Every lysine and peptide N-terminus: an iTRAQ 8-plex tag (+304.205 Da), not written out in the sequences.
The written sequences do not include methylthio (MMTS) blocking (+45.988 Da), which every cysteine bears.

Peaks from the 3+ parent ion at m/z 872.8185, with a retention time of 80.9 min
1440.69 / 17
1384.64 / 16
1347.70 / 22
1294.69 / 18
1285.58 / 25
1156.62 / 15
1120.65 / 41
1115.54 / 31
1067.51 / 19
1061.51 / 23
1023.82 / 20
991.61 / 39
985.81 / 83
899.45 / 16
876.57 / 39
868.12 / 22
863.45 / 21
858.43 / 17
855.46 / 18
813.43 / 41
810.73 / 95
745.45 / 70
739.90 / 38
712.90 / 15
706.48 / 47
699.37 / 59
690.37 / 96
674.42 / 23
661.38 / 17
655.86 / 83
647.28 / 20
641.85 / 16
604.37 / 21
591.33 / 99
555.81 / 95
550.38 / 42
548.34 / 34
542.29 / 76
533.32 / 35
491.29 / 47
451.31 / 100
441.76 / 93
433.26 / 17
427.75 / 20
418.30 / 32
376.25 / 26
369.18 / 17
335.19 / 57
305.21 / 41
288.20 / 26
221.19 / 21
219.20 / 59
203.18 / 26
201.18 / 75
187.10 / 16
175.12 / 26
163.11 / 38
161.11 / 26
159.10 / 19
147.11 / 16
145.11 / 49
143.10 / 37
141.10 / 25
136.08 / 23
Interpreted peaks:
  305.21 tag ion
  376.25 b1
  441.76 b6 2+
  451.31 y1
  491.29 b7 2+
  550.38 y2
  555.81 b8 2+
  591.33 b9 2+
  655.86 b10 2+
  674.42 b4
  690.37 b11-H2O 2+
  699.37 b11 2+
  706.48 y4
  739.90 b12-H2O 2+
  745.45 b5
  813.43 b13 2+
  876.57 y6
  899.45 b15 2+
  991.61 y7
  1120.65 y8
Hits: {"AINAAHVEAESVEN[+0.9840]GIGVVK": "near certain, 99%"}
Molecular formula: C100[13C]14H190N30[15N]2O37; Theoretical neutral mass: 2615.4380 Da; Explained intensity: 46%

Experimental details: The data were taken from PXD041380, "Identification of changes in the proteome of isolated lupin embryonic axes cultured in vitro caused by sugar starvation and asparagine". Species in the dataset: Lupinus albus and Lupinus mutabilis. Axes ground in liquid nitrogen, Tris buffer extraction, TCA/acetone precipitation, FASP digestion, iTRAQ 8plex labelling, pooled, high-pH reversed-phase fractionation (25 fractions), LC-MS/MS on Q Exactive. Recorded for this sample: material: embryonic axes; time: 96 h in vitro culture; medium: Heller medium. The protein sample was treated with trypsin for digestion. MS instrument: Q Exactive.